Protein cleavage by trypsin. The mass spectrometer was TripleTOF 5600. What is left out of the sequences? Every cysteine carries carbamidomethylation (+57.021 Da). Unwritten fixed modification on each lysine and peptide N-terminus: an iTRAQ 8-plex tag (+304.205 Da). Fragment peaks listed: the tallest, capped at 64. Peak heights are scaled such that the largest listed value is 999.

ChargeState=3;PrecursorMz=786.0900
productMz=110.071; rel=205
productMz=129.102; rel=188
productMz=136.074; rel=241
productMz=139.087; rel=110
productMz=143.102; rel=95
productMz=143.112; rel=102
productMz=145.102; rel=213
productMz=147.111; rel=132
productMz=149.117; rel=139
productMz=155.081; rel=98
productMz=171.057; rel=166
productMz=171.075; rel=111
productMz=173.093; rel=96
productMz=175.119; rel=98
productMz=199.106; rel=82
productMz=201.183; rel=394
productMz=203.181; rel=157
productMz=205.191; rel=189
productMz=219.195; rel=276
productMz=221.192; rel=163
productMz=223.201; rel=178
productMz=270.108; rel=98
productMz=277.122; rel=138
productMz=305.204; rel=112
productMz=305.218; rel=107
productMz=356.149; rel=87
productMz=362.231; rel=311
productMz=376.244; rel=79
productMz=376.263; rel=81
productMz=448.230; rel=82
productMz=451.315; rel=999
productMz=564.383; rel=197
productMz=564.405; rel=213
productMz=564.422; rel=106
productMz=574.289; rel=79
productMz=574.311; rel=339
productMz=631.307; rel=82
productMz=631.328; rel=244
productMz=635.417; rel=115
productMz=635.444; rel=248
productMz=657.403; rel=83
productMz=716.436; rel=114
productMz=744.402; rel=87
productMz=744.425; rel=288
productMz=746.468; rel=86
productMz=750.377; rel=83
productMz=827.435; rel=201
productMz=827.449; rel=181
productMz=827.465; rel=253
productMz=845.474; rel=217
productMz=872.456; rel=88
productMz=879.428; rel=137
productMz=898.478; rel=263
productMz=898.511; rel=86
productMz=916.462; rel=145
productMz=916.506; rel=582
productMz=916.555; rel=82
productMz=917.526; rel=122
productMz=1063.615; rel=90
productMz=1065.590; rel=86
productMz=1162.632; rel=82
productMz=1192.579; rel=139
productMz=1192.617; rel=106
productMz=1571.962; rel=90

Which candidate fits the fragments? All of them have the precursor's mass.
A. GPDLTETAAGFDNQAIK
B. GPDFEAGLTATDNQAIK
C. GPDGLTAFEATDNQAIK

C - GPDGLTAFEATDNQAIK.

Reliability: 0.99
Explained peaks: 270.11 (internal-PDG) | 362.23 (b1) | 451.32 (y1) | 564.41 (y2) | 574.31 (b3) | 631.33 (b4) | 635.44 (y3) | 744.43 (b5) | 746.47 (y4-NH3) | 827.45 (b6-H2O) | 845.47 (b6) | 898.48 (b7-H2O) | 916.51 (b7) | 1192.62 (b9)